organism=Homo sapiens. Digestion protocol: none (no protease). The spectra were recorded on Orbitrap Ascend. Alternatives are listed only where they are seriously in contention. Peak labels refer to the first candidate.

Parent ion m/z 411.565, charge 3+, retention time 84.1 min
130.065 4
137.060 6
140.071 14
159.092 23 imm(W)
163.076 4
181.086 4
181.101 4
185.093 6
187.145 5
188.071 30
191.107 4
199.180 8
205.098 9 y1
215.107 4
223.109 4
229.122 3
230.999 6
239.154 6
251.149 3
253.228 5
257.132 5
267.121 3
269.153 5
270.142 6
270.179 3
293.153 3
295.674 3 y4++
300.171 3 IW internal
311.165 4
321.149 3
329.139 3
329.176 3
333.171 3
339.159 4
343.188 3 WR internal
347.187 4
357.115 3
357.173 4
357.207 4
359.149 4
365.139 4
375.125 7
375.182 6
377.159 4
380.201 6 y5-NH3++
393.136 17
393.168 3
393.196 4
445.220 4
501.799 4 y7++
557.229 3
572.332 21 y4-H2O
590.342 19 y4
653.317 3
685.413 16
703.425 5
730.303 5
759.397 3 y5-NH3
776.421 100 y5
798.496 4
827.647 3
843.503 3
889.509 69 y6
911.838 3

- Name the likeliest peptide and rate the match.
  * ETIIWRTKW - 99%

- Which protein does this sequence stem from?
  Gamma-taxilin (TXLNG, Q9NUQ3), residues 395 to 403.

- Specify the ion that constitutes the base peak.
  You are looking at y5 at m/z 776.421, which corresponds to the last 5 residues (WRTKW), charge 1+.

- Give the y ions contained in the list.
  y1, y4, y5, y6 and y7.

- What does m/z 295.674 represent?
  m/z 295.674 is y4++: the last 4 residues (RTKW), charge 2+.